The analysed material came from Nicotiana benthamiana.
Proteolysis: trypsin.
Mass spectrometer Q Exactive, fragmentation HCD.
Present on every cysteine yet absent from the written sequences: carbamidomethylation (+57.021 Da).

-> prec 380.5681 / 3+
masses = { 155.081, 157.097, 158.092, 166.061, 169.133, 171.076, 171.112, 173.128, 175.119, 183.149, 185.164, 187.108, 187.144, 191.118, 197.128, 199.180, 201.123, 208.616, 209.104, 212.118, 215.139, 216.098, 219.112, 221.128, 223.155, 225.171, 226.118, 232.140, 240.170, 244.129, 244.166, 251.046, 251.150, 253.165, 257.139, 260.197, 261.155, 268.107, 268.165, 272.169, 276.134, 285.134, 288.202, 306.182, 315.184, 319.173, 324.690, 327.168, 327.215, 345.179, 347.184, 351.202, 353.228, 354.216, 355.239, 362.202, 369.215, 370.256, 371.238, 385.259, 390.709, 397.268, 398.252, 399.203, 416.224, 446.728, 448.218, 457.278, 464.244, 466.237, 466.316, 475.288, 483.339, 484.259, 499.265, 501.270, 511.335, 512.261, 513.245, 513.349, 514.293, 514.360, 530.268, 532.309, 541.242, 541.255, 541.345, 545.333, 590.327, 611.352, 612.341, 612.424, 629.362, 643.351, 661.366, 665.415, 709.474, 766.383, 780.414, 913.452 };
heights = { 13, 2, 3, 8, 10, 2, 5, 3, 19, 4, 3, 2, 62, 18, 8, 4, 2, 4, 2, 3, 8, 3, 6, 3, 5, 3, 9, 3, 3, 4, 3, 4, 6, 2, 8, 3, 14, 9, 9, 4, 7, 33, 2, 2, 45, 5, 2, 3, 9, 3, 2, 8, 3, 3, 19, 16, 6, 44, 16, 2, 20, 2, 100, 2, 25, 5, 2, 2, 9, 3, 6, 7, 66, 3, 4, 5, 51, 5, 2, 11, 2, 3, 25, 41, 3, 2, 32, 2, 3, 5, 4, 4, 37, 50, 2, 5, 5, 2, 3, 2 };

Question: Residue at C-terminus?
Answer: Lysine (K).

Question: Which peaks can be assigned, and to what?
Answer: b4 = 398.252, a5 = 483.339, b5 = 511.335, y6++ = 315.184, a4 = 370.256, y5 = 532.309, y6 = 629.362, b4-NH3++ = 191.118, y3 = 362.202, y2 = 261.155, internal LPG = 268.165, b3 = 327.215, y4 = 475.288, internal PGLT = 369.215, b7 = 665.415, y6-H2O = 611.352, y2-NH3 = 244.129, y6-NH3 = 612.341, y3-NH3 = 345.179, y5-H2O = 514.293, y6-H2O++ = 306.182, b2-NH3 = 253.165, y4-H2O = 457.278

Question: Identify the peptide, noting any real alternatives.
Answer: RLGALPGLTNK
Match confidence: 0.99

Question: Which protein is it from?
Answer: Small ribosomal subunit protein uS4c (rps4, Q3C1H5, Nicotiana sylvestris), residues 14 to 24.

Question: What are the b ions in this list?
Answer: b3, b4, b5 and b7.

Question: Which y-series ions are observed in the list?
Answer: y2, y3, y4, y5 and y6.